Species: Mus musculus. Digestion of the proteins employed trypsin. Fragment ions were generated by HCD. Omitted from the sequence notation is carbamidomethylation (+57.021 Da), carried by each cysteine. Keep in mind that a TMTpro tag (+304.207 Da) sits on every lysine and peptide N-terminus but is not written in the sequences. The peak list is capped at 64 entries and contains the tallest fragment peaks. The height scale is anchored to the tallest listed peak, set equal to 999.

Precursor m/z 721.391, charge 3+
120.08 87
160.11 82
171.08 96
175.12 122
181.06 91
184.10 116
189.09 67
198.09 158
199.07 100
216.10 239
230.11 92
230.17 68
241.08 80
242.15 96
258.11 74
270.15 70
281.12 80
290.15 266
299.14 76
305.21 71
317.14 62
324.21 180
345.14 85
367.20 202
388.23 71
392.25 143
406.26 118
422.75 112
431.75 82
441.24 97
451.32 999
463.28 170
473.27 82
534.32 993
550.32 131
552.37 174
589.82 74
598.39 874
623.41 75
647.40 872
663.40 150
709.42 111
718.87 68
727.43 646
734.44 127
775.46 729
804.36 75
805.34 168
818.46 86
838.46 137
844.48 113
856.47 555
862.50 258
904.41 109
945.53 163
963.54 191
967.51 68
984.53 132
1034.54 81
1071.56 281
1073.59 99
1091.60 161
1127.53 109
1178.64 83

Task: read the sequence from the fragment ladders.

The precursor has m/z 721.391 and charge 3+, which gives a neutral mass of 2161.151 Da.

y-ion ladder, read starting at the C-terminus, from H2O plus a proton (19.018):
y1 451.32: +432.30 = K(+304.21)
y2 598.39: +147.07 = F
y3 727.43: +129.04 = E
y4 856.47: +129.04 = E
y5 984.53: +128.06 = Q
y6 1071.56: +87.03 = S
Intact peptide (MH+) less the final y ion: 1090.60 = unidentified residues

With a proton (1.007) as the starting point, the b ladder from the N-terminus reads:
b1 392.25: +391.24 = S with the terminal +304.21
b2 463.28: +71.03 = A
b3 534.32: +71.04 = A
b4 647.40: +113.08 = L/I
b5 775.46: +128.06 = Q
b6 862.50: +87.04 = S
b7 963.54: +101.04 = T
b8 1091.60: +128.06 = Q
b9 1178.64: +87.04 = S

Record: peptide SAALQSTQSQEEFK, matched; mass 2161.151 Da, calculated. The steps do not tell L from I, so the letters chosen there are not shown by the ladders.

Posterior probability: 0.99
Peak annotations:
120.08 → F immonium
171.08 → internal-ST-H2O
189.09 → internal-ST
198.09 → internal-QS-H2O
216.10 → internal-QS
230.11 → internal-TQ
242.15 → internal-LQ
258.11 → internal-QE
299.14 → internal-QST-H2O
305.21 → cleaved tag
317.14 → internal-QST
345.14 → internal-SQE
392.25 → b1
451.32 → y1
463.28 → b2
534.32 → b3
598.39 → y2
647.40 → b4
709.42 → y3-H2O
727.43 → y3
775.46 → b5
838.46 → y4-H2O
844.48 → b6-H2O
856.47 → y4
862.50 → b6
945.53 → b7-H2O
963.54 → b7
967.51 → y5-NH3
984.53 → y5
1071.56 → y6
1073.59 → b8-H2O
1091.60 → b8
1178.64 → b9